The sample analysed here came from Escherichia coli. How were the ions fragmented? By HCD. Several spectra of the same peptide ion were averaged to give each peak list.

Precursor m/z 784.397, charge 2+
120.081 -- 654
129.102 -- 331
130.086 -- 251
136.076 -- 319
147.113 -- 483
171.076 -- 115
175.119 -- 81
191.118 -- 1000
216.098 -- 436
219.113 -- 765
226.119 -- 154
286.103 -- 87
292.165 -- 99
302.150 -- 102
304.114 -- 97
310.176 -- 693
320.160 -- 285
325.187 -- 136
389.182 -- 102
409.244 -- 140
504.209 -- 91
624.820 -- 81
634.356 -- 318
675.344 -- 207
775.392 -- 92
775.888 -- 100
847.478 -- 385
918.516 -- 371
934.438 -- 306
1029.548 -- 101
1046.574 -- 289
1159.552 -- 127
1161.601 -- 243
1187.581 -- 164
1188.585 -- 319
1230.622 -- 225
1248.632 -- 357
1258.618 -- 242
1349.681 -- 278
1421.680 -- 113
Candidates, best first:
* AFTSDQAGRPQVYK [99%]
PTMs: none
Monoisotopic mass: 1566.7791 Da
Order not shown by the fragments: A1-F2, G8-R9, P10-Q11
Interpreted peaks: {"immonium F": 120.081, "y1-H2O": 129.102, "y1-NH3": 130.086, "immonium Y": 136.076, "y1": 147.113, "a2": 191.118, "b2": 219.113, "internal-PQ": 226.119, "internal-TSD-H2O": 286.103, "a3": 292.165, "b3-H2O": 302.150, "internal-TSD": 304.114, "y2": 310.176, "b3": 320.160, "internal-PQV": 325.187, "b4-H2O": 389.182, "y3": 409.244, "b5-H2O": 504.209, "y11++": 624.820, "y5": 634.356, "y12++": 675.344, "precursor-H2O++": 775.392, "precursor-NH3++": 775.888, "y7": 847.478, "y8": 918.516, "b9": 934.438, "y9-NH3": 1029.548, "y9": 1046.574, "b11": 1159.552, "y10": 1161.601, "y11-H2O": 1230.622, "y11": 1248.632, "b12": 1258.618, "y12": 1349.681, "b13": 1421.680}